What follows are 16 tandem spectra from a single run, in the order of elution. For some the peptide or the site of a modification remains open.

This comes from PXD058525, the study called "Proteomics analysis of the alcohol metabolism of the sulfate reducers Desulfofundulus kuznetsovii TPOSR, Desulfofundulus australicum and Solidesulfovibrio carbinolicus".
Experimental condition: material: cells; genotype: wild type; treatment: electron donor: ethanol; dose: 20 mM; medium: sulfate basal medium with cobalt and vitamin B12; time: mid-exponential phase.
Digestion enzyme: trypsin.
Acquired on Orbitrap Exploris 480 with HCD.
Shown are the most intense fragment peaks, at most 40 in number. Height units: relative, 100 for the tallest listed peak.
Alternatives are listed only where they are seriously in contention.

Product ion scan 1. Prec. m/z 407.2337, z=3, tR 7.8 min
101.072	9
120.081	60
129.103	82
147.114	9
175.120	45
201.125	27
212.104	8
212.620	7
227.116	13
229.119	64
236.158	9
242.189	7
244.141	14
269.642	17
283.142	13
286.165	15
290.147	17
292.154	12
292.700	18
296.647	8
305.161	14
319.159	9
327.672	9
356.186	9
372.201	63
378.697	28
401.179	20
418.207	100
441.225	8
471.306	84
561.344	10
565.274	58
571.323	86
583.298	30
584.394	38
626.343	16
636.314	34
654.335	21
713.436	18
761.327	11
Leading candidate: KRGTTDPAVFK (prob. 0.90)
Theoretical neutral mass: 1218.6721 Da
Peak annotations:
Imm-F	120.08
y1-H2O	129.10
y1	147.11
b7(2+)	378.70
y5	561.34
Apparently also in the isolation window: SRQPNAFQDR, 3+, precursor 406.87. Ions: y1 175.12, b2 244.14, y2 290.15, b3 372.20, y3 418.21, y4 565.27, b5 583.30, y5 636.31, b6 654.34

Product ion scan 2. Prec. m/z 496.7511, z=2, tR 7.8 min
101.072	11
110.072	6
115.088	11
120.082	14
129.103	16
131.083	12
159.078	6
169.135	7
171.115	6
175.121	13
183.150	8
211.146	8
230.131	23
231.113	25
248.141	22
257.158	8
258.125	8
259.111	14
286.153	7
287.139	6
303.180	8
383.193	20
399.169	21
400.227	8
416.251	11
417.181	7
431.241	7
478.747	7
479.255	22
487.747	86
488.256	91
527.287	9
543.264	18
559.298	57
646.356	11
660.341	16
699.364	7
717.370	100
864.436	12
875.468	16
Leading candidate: QFGTAGQQR (prob. 0.99)
Theoretical neutral mass: 991.4835 Da
Peak annotations:
a1	101.07
Imm-F	120.08
internal GT-CO	131.08
internal GT	159.08
y1	175.12
a2	248.14
b2-H2O	258.13
b2-NH3	259.11
y2-NH3	286.15
internal GTAG	287.14
y2	303.18
b4-NH3	417.18
y3	431.24
precursor-H2O(2+)	487.75
y4	488.26
y5	559.30
y6	660.34
y7-H2O	699.36
y7	717.37
y8	864.44

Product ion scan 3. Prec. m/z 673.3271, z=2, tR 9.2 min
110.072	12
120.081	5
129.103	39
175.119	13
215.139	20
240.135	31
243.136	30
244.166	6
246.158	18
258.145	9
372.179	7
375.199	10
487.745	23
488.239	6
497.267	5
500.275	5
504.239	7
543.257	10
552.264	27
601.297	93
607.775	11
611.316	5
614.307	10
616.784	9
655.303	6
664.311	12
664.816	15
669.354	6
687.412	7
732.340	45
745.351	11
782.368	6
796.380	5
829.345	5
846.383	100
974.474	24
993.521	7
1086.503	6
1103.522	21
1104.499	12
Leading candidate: LEEKNMPEEAR (prob. 0.99)
Theoretical neutral mass: 1344.6344 Da
Peak annotations:
y1	175.12
a2	215.14
internal EK-H2O	240.14
b2	243.14
y2	246.16
internal EK	258.15
b3	372.18
y3	375.20
y8(2+)	487.75
b4	500.28
y4	504.24
y9-H2O(2+)	543.26
y9(2+)	552.26
y5	601.30
y10-H2O(2+)	607.78
b5	614.31
y10(2+)	616.78
precursor-H2O(2+)	664.31
precursor-NH3(2+)	664.82
y6	732.34
b6	745.35
y7-NH3	829.35
y7	846.38
y8	974.47
y9-NH3	1086.50
y9	1103.52

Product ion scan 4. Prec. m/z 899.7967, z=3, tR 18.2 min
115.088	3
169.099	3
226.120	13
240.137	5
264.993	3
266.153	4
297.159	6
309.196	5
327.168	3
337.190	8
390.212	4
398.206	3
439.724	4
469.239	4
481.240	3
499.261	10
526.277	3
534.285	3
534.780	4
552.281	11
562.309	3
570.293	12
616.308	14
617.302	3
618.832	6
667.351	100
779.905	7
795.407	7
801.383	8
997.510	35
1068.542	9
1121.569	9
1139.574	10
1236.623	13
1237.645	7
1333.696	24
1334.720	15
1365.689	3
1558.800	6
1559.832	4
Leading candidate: AATPASAPAQTTAPQPPAAPVGQPETGGR (prob. 0.90)
Theoretical neutral mass: 2696.3518 Da
Peak annotations:
a2	115.09
internal PA	169.10
b3-H2O	226.12
internal APA	240.14
internal PPA	266.15
internal PAQ	297.16
internal PASA	327.17
internal PPAA	337.19
y4	390.21
internal PAQT	398.21
b6-H2O	481.24
y10(2+)	499.26
y11(2+)	534.78
b7-H2O	552.28
b7	570.29
y6	616.31
y13(2+)	618.83
b8	667.35
y16(2+)	779.91
y8	801.38
y10	997.51
b12	1068.54
b13-H2O	1121.57
b13	1139.57
b14	1236.62
y14	1333.70
b17	1558.80

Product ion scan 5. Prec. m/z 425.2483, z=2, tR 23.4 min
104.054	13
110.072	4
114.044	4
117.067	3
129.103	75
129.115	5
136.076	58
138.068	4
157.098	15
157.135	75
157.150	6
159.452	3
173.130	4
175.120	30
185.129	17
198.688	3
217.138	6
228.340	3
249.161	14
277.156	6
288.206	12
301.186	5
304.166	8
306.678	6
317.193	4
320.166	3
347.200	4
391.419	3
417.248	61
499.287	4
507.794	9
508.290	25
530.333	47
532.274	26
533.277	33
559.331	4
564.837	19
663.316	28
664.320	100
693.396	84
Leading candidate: GVYLLER (prob. 0.98)
Theoretical neutral mass: 848.4756 Da
Peak annotations:
a2	129.10
Imm-R	129.12
Imm-Y	136.08
b2	157.10
y1	175.12
internal YL-CO	249.16
internal YL	277.16
y2	304.17
b3	320.17
y5(2+)	347.20
y3	417.25
y4	530.33
y5	693.40

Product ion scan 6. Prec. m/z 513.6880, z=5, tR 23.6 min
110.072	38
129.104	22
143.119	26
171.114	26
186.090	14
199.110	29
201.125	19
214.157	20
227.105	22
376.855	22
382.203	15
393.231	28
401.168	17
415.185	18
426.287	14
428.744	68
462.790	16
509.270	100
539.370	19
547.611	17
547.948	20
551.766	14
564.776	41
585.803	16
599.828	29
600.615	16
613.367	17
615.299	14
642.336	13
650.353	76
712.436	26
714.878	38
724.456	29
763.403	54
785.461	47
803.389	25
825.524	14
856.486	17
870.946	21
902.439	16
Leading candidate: LKQGLTAIVDPETGARPFTSVHAR (prob. 0.90)
Theoretical neutral mass: 2563.3871 Da
Peak annotations:
Imm-H	110.07
y14(3+)	509.27
y15(3+)	547.61
y15(3+) M+1	547.95
y11(2+)	599.83
y12(2+)	650.35
b7	712.44
y13(2+)	714.88
y14(2+)	763.40
b8	825.52

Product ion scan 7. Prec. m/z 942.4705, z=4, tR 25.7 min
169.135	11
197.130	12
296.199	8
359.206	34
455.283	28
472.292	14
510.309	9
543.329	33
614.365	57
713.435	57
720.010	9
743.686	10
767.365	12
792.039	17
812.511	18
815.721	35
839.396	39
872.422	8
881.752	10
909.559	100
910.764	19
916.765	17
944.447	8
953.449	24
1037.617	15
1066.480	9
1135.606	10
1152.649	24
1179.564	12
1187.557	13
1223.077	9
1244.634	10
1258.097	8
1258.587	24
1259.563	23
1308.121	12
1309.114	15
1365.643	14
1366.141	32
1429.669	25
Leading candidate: SEPMEHGNLALTPTSDRHDAVDAAVDQPVVAAIPSR (prob. 0.90)
Theoretical neutral mass: 3765.8381 Da
Peak annotations:
internal PV-CO	169.14
internal PV	197.13
internal PVV	296.20
y3	359.21
y9(2+)	455.28
y4	472.29
y10-H2O(2+)	510.31
y5	543.33
y6	614.37
y7	713.44
b22(3+)	792.04
y8	812.51
b23(3+)	815.72
b24(3+)	839.40
b25(3+)	872.42
y9	909.56
b26(3+)	910.76
b27(3+)	953.45
y10	1037.62
b10	1066.48
y11-NH3	1135.61
y11	1152.65
b11	1179.56
b22(2+)	1187.56
b23(2+)	1223.08
b24(2+)	1258.59
b25(2+)	1308.12
b26(2+)	1365.64
b26(2+) M+1	1366.14
b27(2+)	1429.67

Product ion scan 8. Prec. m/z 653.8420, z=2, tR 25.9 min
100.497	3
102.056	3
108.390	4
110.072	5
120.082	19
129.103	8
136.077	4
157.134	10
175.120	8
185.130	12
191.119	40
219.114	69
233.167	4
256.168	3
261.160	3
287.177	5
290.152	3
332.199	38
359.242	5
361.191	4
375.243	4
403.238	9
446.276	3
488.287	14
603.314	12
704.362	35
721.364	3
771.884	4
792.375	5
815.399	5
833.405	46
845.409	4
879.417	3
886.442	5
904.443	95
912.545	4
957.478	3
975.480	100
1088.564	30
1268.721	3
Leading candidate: AFLAAETDEALR (prob. 0.99)
Theoretical neutral mass: 1305.6565 Da
Peak annotations:
Imm-E	102.06
Imm-F	120.08
internal LA-CO	157.13
y1	175.12
internal LA	185.13
a2	191.12
b2	219.11
internal FL-CO	233.17
internal LAA	256.17
internal FL	261.16
b3	332.20
y3	359.24
a4	375.24
b4	403.24
y4	488.29
b6	603.31
b7	704.36
y7-H2O	815.40
y7	833.41
y8	904.44
y9-H2O	957.48
y9	975.48
y10	1088.56

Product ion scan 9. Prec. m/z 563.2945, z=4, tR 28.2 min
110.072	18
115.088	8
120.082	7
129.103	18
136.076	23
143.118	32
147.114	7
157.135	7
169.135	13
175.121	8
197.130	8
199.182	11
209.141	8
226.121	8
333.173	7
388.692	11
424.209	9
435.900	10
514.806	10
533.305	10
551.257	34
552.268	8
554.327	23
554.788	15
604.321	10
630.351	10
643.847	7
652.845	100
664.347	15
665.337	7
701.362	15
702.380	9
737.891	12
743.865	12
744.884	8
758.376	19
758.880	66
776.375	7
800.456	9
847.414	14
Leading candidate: HNLADPQAVPVFFEEAGPRR (prob. 0.90)
Theoretical neutral mass: 2249.1341 Da
Peak annotations:
Imm-H	110.07
Imm-F	120.08
internal VP-CO	169.14
y1	175.12
internal VP	197.13
internal PQ	226.12
b7(2+)	388.69
b8(2+)	424.21
b5	551.26
y9(2+)	554.79
y10(2+)	604.32
y11-H2O(2+)	643.85
y11(2+)	652.85
y12(2+)	702.38
y13(2+)	737.89
b7	776.38
b8	847.41

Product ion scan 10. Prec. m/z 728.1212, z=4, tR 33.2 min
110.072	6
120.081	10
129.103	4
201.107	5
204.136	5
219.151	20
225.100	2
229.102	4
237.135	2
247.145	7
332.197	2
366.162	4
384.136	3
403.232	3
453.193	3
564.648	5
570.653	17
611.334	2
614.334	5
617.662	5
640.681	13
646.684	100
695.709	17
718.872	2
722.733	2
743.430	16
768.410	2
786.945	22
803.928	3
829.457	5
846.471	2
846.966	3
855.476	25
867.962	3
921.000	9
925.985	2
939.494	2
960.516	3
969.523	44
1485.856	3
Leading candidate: HVPGGPDHFLAPADPYWLSLQGPQGPR (prob. 0.60)
Peak annotations:
Imm-H	110.07
Imm-F	120.08
b2	237.14
y6	611.33
y9	939.49

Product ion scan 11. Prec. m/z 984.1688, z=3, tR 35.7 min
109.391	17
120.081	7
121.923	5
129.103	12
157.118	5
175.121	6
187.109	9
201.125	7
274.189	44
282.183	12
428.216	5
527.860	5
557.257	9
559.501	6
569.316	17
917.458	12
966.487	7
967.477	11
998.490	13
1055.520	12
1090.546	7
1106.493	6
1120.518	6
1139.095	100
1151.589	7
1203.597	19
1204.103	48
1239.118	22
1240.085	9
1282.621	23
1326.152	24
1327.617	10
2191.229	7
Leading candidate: VSLSSAEPALYQAYYRPQGYVFADVR (prob. 0.90)
Theoretical neutral mass: 2949.4661 Da
Peak annotations:
Imm-F	120.08
y1	175.12
b2	187.11
internal SL	201.13
y2	274.19
b3-H2O	282.18
y16(2+)	998.49
y18(2+)	1090.55
y19(2+)	1139.10
y10	1151.59
y20(2+)	1203.60
y20(2+) M+1	1204.10
y21(2+)	1239.12
y22(2+)	1282.62
y23(2+)	1326.15

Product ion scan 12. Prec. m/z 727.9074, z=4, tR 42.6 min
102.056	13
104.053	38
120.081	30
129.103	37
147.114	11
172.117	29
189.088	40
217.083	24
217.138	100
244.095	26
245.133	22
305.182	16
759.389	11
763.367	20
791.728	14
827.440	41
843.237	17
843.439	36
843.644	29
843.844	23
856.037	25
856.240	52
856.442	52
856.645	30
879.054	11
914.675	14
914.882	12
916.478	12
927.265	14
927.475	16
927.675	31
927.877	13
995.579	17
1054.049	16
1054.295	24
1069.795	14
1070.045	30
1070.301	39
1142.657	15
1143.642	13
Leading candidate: IISEKPDVLFIPSYFAEGAIIMKQAK (prob. 0.60)
Peak annotations:
Imm-E	102.06
Imm-M	104.05
Imm-F	120.08
y1-H2O	129.10
y1	147.11
y15(2+)	827.44
b9	995.58
b10	1142.66
b21-H2O(2+)	1143.64

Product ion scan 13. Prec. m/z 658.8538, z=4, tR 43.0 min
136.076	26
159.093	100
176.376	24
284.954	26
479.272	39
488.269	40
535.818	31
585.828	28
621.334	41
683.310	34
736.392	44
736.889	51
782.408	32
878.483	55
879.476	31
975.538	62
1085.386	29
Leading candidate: LFHKPVLYATWDWPGTVFDALR (prob. 0.90)
Theoretical neutral mass: 2631.3638 Da
Peak annotations:
Imm-Y	136.08
Imm-W	159.09
y9-H2O(2+)	479.27
y9(2+)	488.27
b10(2+)	585.83
y5	621.33
b12(2+)	736.39
b12(2+) M+1	736.89
b20(3+)	782.41
y8	878.48
y9	975.54

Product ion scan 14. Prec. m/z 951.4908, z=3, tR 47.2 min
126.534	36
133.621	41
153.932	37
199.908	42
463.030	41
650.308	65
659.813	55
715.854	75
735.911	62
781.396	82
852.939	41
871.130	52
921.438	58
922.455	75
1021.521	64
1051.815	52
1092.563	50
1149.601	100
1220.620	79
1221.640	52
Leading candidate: VHHDVWFPESTLLAAGAVDAAFTELR (prob. 0.90)
Theoretical neutral mass: 2851.4293 Da
Peak annotations:
b12-H2O(2+)	715.85
b13(2+)	781.40
b7	921.44
y8	922.46
y9	1021.52
y10	1092.56
y11	1149.60
y12	1220.62

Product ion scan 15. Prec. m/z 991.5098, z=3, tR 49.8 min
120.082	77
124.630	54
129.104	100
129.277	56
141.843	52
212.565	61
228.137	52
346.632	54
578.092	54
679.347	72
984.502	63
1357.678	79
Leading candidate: NISLDELLEKFSPEPEFYVSTVYPR (prob. 0.60)
Peak annotations:
Imm-F	120.08
b2	228.14
y11(2+)	679.35
y8	984.50
y11	1357.68

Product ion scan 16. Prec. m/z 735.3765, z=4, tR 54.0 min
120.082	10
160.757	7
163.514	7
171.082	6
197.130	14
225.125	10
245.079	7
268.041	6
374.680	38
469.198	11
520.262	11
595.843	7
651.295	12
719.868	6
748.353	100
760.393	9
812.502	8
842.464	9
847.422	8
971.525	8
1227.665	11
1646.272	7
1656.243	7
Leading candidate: QIEDLFDFLEKKLDDELVPMDMVR (prob. 0.60)
Peak annotations:
Imm-F	120.08
internal VP	197.13
b2-NH3	225.13
internal ED	245.08
y6(2+)	374.68
b4-NH3	469.20
y4	520.26
y5	651.30
y6	748.35
y7	847.42